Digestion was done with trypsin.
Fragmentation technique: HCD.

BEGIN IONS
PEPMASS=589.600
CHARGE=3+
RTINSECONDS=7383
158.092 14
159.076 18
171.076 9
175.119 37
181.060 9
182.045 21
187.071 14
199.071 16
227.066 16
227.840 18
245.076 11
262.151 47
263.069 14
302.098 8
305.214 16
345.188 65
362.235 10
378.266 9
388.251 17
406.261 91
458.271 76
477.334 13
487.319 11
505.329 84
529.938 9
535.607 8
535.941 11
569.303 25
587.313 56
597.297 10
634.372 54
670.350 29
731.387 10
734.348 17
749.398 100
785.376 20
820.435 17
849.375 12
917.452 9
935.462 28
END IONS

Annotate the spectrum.
175.119 is y1 +R | 262.151 is y2 +S | 406.261 is b1 +[TMTpro]-T | 505.329 is b2 +V | 634.372 is b3 +E | 749.398 is b4 +D | 820.435 is b5 +A | 935.462 is b6 +D | 158.092 is y1-17 | 345.188 is y3-98 | 458.271 is y4-98 | 587.313 is y5-98 | 734.348 is y6-98 | 849.375 is y7-98 | 487.319 is b2-18 | 731.387 is b4-18 | 917.452 is b6-18 | 378.266 is a1 | 477.334 is a2 | 159.076 is int. DA-28 | 187.071 is int. DA | 227.066 is int. ED-18 | 245.076 is int. ED | 263.069 is int. DM[Oxidation] | 302.098 is int. DAD | 305.214 is intact tag

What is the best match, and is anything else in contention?
1. [TMTpro]-TVEDADM[Oxidation]ELT[Phospho]SR, strong
2. [TMTpro]-TVEDADM[Oxidation]ELTS[Phospho]R, very weak

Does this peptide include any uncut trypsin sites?
None.

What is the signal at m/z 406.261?
The peak at m/z 406.261 comes from b1, that is, the first residue (T), charge 1+.

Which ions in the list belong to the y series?
y1 and y2.

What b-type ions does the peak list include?
b1, b2, b3, b4, b5 and b6.